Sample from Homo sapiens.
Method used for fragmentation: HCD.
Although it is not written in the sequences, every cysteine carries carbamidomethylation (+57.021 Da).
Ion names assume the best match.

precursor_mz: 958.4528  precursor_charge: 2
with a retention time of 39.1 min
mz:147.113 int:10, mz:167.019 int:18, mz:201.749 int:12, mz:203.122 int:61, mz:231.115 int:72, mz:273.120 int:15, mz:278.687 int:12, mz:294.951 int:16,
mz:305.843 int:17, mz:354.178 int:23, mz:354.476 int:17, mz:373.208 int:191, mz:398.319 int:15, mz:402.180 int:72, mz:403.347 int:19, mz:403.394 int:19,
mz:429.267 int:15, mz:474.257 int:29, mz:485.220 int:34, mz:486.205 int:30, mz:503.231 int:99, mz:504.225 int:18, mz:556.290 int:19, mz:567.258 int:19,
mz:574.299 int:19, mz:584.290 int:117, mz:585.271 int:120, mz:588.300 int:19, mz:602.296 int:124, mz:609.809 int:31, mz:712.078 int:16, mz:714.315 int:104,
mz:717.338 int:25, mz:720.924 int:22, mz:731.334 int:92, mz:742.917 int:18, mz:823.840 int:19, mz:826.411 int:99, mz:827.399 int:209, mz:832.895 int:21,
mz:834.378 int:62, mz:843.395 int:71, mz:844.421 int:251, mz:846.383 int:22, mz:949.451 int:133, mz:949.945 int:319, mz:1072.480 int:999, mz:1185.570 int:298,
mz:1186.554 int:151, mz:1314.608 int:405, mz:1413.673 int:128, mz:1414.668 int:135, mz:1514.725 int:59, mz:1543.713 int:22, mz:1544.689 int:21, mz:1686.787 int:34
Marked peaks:
mz,ion
147.113,y1 +K
373.208,y3 +PE
474.257,y4 +T
588.300,y5 +N
717.338,y6 +E
846.383,y7 +E
1072.480,y9 +PE
1185.570,y10 +L
1314.608,y11 +E
1413.673,y12 +V
1514.725,y13 +T
843.395,y15²⁺ +GN
231.115,b2 +MV
402.180,b4 +GN
503.231,b5 +T
602.296,b6 +V
731.334,b7 +E
844.421,b8 +L
1543.713,b14
485.220,b5-H2O
486.205,b5-NH3
584.290,b6-H2O
585.271,b6-NH3
714.315,b7-NH3
826.411,b8-H2O
827.399,b8-NH3
203.122,a2
574.299,a6
949.451,p-H2O²⁺
949.945,p-NH3²⁺
273.120,int(GNT)
1414.668,y12 isotope
Best match: MVGNTVELPEEENTPEK 99%
PTMs: none; Monoisotopic mass: 1914.8881 Da; Backbone bonds with an ion: 12 of 16; Protein: Neuronal calcium sensor 1 (NCS1, P62166)